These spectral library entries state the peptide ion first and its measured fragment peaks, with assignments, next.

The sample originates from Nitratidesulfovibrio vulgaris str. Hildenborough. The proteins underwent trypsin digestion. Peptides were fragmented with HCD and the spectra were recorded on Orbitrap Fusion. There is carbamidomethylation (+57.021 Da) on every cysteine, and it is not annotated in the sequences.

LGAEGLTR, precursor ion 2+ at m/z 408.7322
101.071	5	int GA-CO
102.055	4	Imm-E
110.083	3	?
116.113	3	?
116.157	3	?
122.684	3	?
129.066	4	int GA
129.103	4	?
129.815	3	?
137.616	3	?
143.118	13	a(2)
146.084	3	?
155.274	3	?
155.296	3	?
155.358	3	?
157.097	10	?
158.093	3	y(1)-NH3
165.545	4	?
171.113	38	b(2)
173.093	8	int AE-CO
173.481	27	?
175.120	21	y(1)
176.767	3	?
176.806	3	?
189.011	3	?
189.135	3	?
189.170	3	?
197.129	4	?
201.088	4	int AE
201.124	12	?
202.908	4	?
202.925	4	?
205.101	8	?
235.219	3	?
235.329	3	?
242.151	3	b(3)
254.518	3	?
254.537	3	?
258.110	3	int GAE
259.141	9	y(2)-NH3
276.070	3	?
276.170	8	y(2)
276.193	3	?
300.712	3	?
300.733	3	?
328.518	3	?
328.537	3	?
328.672	5	?
328.699	4	?
360.756	3	?
397.357	3	?
397.702	3	?
400.220	3	p-NH3(2+)
440.673	4	?
440.715	3	?
446.274	52	y(4)
470.275	4	?
491.005	3	?
575.316	26	y(5)
583.358	5	?
646.354	26	y(6)
685.364	3	y(7)-H2O
703.377	100	y(7)
706.964	3	?
ID confidence: 0.99

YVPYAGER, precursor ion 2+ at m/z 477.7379
104.559	7	?
113.071	8	?
116.181	8	?
129.103	33	?
130.087	8	?
131.082	52	?
136.076	64	Imm-Y
137.585	7	?
137.625	8	?
145.967	8	?
146.024	7	?
146.049	10	?
146.055	7	?
146.065	7	?
146.092	8	?
147.114	14	?
159.077	33	?
159.092	22	?
173.481	61	?
175.120	8	y(1)
176.744	7	?
189.075	7	?
189.130	9	?
199.181	27	?
202.880	8	?
202.950	9	?
218.185	8	?
227.176	8	?
233.130	13	?
235.145	51	a(2)
235.321	7	?
254.501	10	?
276.037	7	?
276.151	7	?
276.173	10	?
294.182	100	?
300.685	9	?
300.791	8	?
303.215	8	?
316.152	8	?
328.639	10	?
328.661	9	?
346.673	10	y(6)(2+)
347.175	13	?
360.706	8	?
360.818	8	?
381.197	7	?
388.233	11	?
397.678	9	?
397.809	7	?
409.210	29	?
432.222	39	y(4)
440.635	11	?
459.034	9	?
460.224	13	?
522.294	24	?
595.286	22	y(5)
600.312	45	?
609.326	56	?
692.338	72	y(6)
710.375	36	?
729.357	26	?
797.407	60	?
884.437	13	?
ID confidence: 0.95

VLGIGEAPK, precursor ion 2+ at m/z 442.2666
110.072	11	?
120.081	52	?
129.103	27	y(1)-H2O
130.087	6	y(1)-NH3
131.100	4	?
133.043	11	?
136.076	69	?
143.119	6	int LG-CO
147.113	20	y(1)
157.134	6	?
159.077	20	int GE-CO
167.125	4	?
171.114	9	int LG
173.108	12	?
173.129	17	?
173.480	34	?
175.120	21	?
183.151	4	?
185.157	5	?
185.166	91	a(2)
187.072	5	int GE
191.119	4	?
197.129	5	?
201.103	4	?
201.124	4	?
204.078	4	?
213.161	23	b(2)
215.141	4	?
221.093	11	?
221.104	13	?
226.156	13	y(2)-H2O
231.135	5	?
237.591	4	?
242.151	10	?
244.167	71	y(2)
256.971	4	?
258.109	11	int GEA
260.125	26	?
260.198	5	?
270.182	12	b(3)
278.839	4	?
285.103	6	?
311.172	5	?
315.204	19	y(3)
334.205	5	?
334.707	12	?
340.187	5	?
366.205	4	?
400.221	9	?
412.233	5	?
428.217	10	?
444.248	16	y(4)
486.306	4	?
501.268	26	y(5)
520.765	4	?
599.379	11	?
601.334	5	?
614.354	19	y(6)
619.362	7	?
627.258	4	?
671.376	100	y(7)
682.366	6	?
771.441	13	?
784.458	21	y(8)
ID confidence: 0.99